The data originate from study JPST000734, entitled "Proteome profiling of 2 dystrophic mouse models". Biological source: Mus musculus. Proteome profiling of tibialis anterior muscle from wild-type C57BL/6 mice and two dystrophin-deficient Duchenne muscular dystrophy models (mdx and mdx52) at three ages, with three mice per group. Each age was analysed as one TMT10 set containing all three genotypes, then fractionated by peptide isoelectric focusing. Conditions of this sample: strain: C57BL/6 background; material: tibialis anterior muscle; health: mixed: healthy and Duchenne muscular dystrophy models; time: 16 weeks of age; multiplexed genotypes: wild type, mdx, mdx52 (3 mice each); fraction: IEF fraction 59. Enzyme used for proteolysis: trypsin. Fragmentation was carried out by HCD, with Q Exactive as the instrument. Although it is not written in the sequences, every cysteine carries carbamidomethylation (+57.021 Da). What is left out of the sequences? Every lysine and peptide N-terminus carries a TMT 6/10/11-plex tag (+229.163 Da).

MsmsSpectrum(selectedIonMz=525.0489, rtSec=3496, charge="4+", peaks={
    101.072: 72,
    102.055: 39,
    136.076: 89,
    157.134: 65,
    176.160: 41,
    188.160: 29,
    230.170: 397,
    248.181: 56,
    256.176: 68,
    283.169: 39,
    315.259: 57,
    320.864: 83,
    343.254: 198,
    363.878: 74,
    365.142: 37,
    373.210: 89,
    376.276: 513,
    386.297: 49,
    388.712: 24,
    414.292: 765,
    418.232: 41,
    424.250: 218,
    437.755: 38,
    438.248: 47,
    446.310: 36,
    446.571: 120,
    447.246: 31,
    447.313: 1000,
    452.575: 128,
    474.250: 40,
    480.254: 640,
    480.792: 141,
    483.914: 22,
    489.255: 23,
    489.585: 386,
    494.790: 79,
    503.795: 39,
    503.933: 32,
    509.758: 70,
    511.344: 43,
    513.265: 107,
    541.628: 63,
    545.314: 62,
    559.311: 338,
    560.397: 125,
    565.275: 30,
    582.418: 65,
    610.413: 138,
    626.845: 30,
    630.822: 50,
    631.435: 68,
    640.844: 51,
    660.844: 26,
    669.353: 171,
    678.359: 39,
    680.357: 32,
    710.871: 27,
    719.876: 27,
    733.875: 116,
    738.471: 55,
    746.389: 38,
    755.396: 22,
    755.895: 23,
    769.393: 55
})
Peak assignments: immonium Q 101.072, immonium E 102.055, immonium Y 136.076, tag ion 230.170, a1 315.259, b1 343.254, y1 376.276, a2 386.297, b2 414.292, y2 447.313, b3 511.344, y3 560.397, y8-H2O^2 565.275, a4 582.418, b4 610.413, y9^2 630.822, y4 631.435, y10^2 680.357, b5 738.471
Top hit: LAPVQVLEYGEAIAK with a calcium ion in place of two protons (+37.947 Da); the site is not settled
Posterior probability: 90%
Taxon: Mus musculus; Measured neutral mass: 2096.166 Da